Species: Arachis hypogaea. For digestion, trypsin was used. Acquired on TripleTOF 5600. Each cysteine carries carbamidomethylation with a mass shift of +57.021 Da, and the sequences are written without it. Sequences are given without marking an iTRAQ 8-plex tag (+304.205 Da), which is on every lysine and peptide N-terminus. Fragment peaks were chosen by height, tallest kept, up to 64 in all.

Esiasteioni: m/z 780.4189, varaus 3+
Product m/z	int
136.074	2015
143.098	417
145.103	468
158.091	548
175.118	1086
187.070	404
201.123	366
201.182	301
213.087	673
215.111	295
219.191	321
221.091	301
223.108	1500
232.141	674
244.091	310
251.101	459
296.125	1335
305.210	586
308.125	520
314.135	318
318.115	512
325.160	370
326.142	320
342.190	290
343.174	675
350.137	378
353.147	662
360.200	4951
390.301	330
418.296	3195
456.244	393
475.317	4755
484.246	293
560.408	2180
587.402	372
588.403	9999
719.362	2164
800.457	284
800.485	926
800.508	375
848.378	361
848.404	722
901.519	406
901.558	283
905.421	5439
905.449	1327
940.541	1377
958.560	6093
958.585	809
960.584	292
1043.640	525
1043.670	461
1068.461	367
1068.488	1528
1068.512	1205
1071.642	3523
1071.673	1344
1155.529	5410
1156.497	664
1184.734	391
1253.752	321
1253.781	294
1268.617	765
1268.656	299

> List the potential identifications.
1. LGLPDTGLISYGEMLDQGR - confident, 99%

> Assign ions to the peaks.
imm Y (136.074) | y1-NH3 (158.091) | y1 (175.118) | internal IS (201.123) | internal PD (213.087) | y2-NH3 (215.111) | y2 (232.141) | internal PDT-H2O (296.125) | internal SYG (308.125) | internal PDT (314.135) | internal GEM (318.115) | y3-H2O (342.190) | y3-NH3 (343.174) | internal YGE (350.137) | y3 (360.200) | a1 (390.301) | b1 (418.296) | b2 (475.317) | internal PDTGL (484.246) | a3 (560.408) | b3 (588.403) | y6 (719.362) | b5 (800.485) | y7 (848.404) | b6 (901.519) | y8 (905.421) | b7-H2O (940.541) | b7 (958.560) | y9 (1068.488) | b8 (1071.642) | y10 (1155.529) | b9 (1184.734) | b10-H2O (1253.752) | y11 (1268.617)

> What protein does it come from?
Uncharacterized protein (Ahy_A04g017068, A0A445D9V5), residues 135 to 153.

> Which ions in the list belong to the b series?
b1, b2, b3, b5, b6, b7, b8 and b9.

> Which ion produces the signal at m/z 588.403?
The signal at m/z 588.403 is annotated b3: the first 3 residues (LGL), charge 1+.